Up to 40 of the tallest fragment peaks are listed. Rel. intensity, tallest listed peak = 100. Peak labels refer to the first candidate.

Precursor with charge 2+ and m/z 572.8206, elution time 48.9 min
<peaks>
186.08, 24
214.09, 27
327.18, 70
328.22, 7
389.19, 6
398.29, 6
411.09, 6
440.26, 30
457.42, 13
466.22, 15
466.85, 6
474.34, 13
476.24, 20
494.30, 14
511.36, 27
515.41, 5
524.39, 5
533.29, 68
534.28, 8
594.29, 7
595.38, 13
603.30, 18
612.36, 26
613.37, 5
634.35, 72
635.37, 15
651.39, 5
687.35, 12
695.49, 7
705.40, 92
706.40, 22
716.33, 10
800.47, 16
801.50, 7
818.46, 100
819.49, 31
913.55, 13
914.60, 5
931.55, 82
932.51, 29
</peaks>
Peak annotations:
mz,ion
389.19,y3+
476.24,y4+
533.29,y5+
634.35,y6+
705.40,y7+
818.46,y8+
931.55,y9+
466.22,y9++
214.09,b2+
327.18,b3+
440.26,b4+
511.36,b5+
612.36,b6+
515.41,y5-H2O+
687.35,y7-H2O+
800.47,y8-H2O+
913.55,y9-H2O+
457.42,y9-H2O++
494.30,b5-NH3+
594.29,b6-H2O+
595.38,b6-NH3+
651.39,b7-H2O+
186.08,a2+
534.28,y5+ 13C
613.37,b6+ 13C
635.37,y6+ 13C
706.40,y7+ 13C
819.49,y8+ 13C
932.51,y9+ 13C
Best candidate: NVILATGSVDR
Match confidence: 99%
Mods: none; Formula: C48H85N15O17; Calculated mass: 1143.6248 Da; Mass error: +1.6 ppm; Intensity explained: 91%; From protein: Dihydrolipoyl dehydrogenase (pdhD, Q600F1); Residues: 290-300; Species: Mesomycoplasma hyopneumoniae; Order not fixed by the main ion series: N1-V2, V9-R11

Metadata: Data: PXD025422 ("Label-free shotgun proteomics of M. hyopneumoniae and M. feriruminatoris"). Organisms in this study: Mesomycoplasma hyopneumoniae 232 and Mycoplasma feriruminatoris. Conditions of this sample: strain: 232; material: cells; medium: Hayflick medium without glucose with 0.5% sodium pyruvate; time: 48 h growth. Enzymatic digestion was performed using trypsin. Recorded with CID fragmentation (instrument: LTQ Orbitrap Velos). Fragment tolerance: 0.5 m/z.